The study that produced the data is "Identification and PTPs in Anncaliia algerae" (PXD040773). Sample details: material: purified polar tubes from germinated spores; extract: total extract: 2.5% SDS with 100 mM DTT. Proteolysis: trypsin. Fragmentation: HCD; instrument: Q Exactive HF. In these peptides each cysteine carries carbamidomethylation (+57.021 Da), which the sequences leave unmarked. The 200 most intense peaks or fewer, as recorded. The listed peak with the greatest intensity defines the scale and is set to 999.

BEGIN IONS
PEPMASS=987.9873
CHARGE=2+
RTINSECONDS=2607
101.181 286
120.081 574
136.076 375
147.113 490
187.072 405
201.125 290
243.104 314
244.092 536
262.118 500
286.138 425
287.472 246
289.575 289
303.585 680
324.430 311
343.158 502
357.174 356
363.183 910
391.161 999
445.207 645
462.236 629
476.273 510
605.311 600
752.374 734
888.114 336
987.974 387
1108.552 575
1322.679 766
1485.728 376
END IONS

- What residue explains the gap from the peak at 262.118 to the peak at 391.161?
  The difference is 129.043, which corresponds to glutamate (E), residue mass 129.043.

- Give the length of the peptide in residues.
  The peptide has 17 residues.

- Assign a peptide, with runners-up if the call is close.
  FGGEVYTLDQIFEISEK (confidence 99%)

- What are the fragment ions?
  {"120.081": "imm F", "136.076": "imm Y", "147.113": "y1", "187.072": "GE internal", "244.092": "DQ internal", "262.118": "b3", "286.138": "GEV internal", "343.158": "GGEV internal", "357.174": "LDQ internal", "363.183": "y3", "391.161": "b4", "476.273": "y4", "605.311": "y5", "752.374": "y6", "1108.552": "y9", "1322.679": "y11", "1485.728": "y12"}

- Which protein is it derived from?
  Large ribosomal subunit protein uL15/eL18 domain-containing protein (H312_03541, A0A059EWK5), residues 113 to 129.

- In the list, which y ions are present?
  y1, y3, y4, y5, y6, y9, y11 and y12.

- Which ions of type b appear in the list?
  b3 and b4.

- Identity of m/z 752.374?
  m/z 752.374 is labelled y6, which refers to the last 6 residues (FEISEK), charge 1+.